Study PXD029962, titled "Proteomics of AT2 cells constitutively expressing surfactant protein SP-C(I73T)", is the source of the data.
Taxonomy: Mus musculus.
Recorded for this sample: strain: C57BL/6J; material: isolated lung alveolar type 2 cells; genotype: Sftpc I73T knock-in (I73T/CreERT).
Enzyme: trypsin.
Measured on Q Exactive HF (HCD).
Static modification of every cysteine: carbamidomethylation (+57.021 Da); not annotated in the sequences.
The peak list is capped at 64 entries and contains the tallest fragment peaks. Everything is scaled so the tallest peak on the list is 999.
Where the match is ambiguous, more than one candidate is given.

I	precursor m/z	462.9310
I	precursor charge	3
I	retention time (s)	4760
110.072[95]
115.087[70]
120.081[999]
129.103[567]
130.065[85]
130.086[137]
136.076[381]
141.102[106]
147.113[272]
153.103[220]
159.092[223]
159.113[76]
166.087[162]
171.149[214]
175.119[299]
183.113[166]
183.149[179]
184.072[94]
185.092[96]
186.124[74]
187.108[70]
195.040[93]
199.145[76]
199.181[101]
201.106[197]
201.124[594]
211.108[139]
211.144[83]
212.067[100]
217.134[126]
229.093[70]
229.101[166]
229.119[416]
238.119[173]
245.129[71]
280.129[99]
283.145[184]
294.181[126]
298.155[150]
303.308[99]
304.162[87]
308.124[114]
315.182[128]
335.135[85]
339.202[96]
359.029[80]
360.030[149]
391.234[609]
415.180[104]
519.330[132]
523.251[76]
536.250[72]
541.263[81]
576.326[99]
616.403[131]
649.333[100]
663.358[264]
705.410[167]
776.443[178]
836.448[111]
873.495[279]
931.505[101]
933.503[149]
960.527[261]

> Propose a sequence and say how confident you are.
VEVVSPLSSWKR
How sure: 99%

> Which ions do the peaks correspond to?
201.12 -> a2 | 229.12 -> b2 | 175.12 -> y1 | 873.50 -> y7 | 663.36 -> y5 | 960.53 -> y8 | 159.09 -> Imm-W | 776.44 -> y6 | 211.11 -> b2-18 | 576.33 -> y4
Probable co-eluting peptide: NNLNPMWKPFK, charge 3, m/z 463.58; its peaks: 147.11 -> y1 | 229.09 -> b2 | 294.18 -> y2 | 391.23 -> y3 | 519.33 -> y4 | 705.41 -> y5 | 836.45 -> y6 | 933.50 -> y7